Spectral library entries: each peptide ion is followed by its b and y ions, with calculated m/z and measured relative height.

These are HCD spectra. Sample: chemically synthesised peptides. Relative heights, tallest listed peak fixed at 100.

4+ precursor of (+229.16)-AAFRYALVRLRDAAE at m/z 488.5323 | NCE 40
148.060	67 = y_1
219.098	14 = y_2
301.207	39 = b_1
338.211	42 = b_4^2
372.244	100 = b_2
419.742	8 = b_5^2
426.594	17 = b_9^3
455.261	36 = b_6^2
464.289	6 = b_10^3
465.262	8 = y_8^2
511.803	42 = b_7^2
516.323	8 = b_11^3
519.313	36 = b_3
521.804	17 = y_9^2
527.295	8 = y_13^3
550.974	8 = y_14^3
557.322	47 = y_10^2
561.263	6 = y_5
561.337	14 = b_8^2
578.344	6 = b_13^3
638.854	61 = y_11^2
674.347	17 = y_6

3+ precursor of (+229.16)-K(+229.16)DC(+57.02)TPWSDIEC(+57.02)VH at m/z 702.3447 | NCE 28
156.077	40 = y_1
255.145	6 = y_2
351.731	9 = b_2^2
415.176	3 = y_3
431.746	2 = b_3^2
482.270	7 = b_4^2
544.218	1 = y_4
587.428	2 = b_1
623.836	4 = b_6^2
657.302	3 = y_5
667.352	2 = b_7^2
702.455	100 = b_2
724.866	29 = b_8^2
781.408	7 = b_9^2
845.929	12 = b_10^2
925.945	9 = b_11^2
963.533	1 = b_4
975.479	5 = b_12^2
1142.494	1 = y_9

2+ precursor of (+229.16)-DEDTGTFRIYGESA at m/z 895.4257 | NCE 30
177.087	11 = y_2
306.130	1 = y_3
345.197	42 = b_1
363.151	1 = y_4
474.240	17 = b_2
526.214	5 = y_5
576.280	29 = b_8^2
589.267	100 = b_3
632.822	7 = b_9^2
639.298	1 = y_6
690.314	9 = b_4
714.354	13 = b_10^2
742.865	8 = b_11^2
747.336	6 = b_5
795.400	4 = y_7
807.386	51 = b_12^2
848.383	18 = b_6
850.902	21 = b_13^2
942.468	4 = y_8
995.452	5 = b_7
1043.516	2 = y_9
1100.537	7 = y_10
1151.553	1 = b_8
1201.585	47 = y_11
1316.612	8 = y_12
1445.654	13 = y_13

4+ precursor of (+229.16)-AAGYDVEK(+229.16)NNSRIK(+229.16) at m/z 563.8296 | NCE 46
301.207	47 = b_1
323.234	3 = y_3^2
366.750	6 = y_4^2
372.244	32 = b_2
376.276	79 = y_1
423.772	5 = y_5^2
429.266	58 = b_3
439.950	12 = y_7^3
480.793	7 = y_6^2
482.965	3 = y_8^3
489.360	46 = y_2
515.987	35 = y_9^3
554.330	1 = y_10^3
588.653	2 = b_12^3
592.329	22 = b_4
608.684	2 = y_11^3
627.691	3 = y_12^3
646.866	9 = b_8^2
651.370	12 = y_13^3
659.422	4 = y_7^2
703.888	5 = b_9^2
707.356	100 = b_5
723.943	4 = y_8^2
732.493	2 = y_4
760.909	3 = b_10^2
773.477	4 = y_9^2
804.425	5 = b_11^2
806.425	12 = b_6
830.991	3 = y_10^2
846.536	2 = y_5
935.467	9 = b_7
941.033	3 = y_12^2
960.579	5 = y_6
976.552	2 = y_13^2

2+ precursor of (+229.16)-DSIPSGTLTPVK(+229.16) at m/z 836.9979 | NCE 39
345.197	46 = b_1
376.276	48 = y_1
432.229	100 = b_2
475.344	4 = y_2
516.319	2 = y_8^2
545.313	43 = b_3
572.397	62 = y_3
642.366	2 = b_4
673.445	13 = y_4
729.398	2 = b_5
786.419	2 = b_6
786.529	2 = y_5
887.467	5 = b_7
944.598	2 = y_7
1000.551	3 = b_8
1031.630	2 = y_8
1101.599	3 = b_9
1128.683	10 = y_9

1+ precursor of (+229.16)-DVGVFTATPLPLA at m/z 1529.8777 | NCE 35
300.192	31 = y_3
345.197	57 = b_1
444.266	24 = b_2
501.287	82 = b_3
600.355	100 = b_4
747.424	60 = b_5
848.472	64 = b_6
919.509	38 = b_7
1020.556	24 = b_8
1230.693	7 = b_10

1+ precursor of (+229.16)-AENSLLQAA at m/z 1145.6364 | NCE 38
301.207	27 = b_1
430.250	37 = b_2
544.293	43 = b_3
631.325	100 = b_4
744.409	66 = b_5
857.493	30 = b_6
985.552	14 = b_7
1056.589	2 = b_8